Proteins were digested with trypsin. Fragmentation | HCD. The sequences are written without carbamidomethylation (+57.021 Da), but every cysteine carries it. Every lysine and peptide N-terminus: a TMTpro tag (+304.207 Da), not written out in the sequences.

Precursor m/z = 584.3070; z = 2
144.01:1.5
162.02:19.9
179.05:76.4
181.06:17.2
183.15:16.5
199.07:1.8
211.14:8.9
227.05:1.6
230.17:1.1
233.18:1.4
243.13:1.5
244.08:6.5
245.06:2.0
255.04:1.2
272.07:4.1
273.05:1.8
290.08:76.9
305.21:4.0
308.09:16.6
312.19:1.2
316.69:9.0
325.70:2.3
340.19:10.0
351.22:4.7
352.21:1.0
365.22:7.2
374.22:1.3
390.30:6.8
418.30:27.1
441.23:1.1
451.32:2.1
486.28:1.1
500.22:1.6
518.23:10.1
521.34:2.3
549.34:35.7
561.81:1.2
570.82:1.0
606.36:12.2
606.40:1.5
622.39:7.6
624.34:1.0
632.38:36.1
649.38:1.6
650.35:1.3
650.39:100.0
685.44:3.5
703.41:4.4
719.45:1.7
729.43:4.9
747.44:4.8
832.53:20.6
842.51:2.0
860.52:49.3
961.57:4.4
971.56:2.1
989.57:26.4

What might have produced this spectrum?
- LMTPIEC (confidence 99%)

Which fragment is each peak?
179.05 = y1, 183.15 = internal PI-CO, 211.14 = internal PI, 243.13 = internal IE, 290.08 = y2-H2O, 305.21 = cleaved tag, 308.09 = y2, 312.19 = internal TPI, 340.19 = internal PIE, 390.30 = a1, 418.30 = b1, 441.23 = internal TPIE, 500.22 = y4-H2O, 518.23 = y4, 521.34 = a2, 549.34 = b2, 622.39 = a3, 632.38 = b3-H2O, 650.39 = b3, 719.45 = a4, 729.43 = b4-H2O, 747.44 = b4, 832.53 = a5, 842.51 = b5-H2O, 860.52 = b5, 961.57 = a6, 971.56 = b6-H2O, 989.57 = b6

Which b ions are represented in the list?
b1, b2, b3, b4, b5 and b6.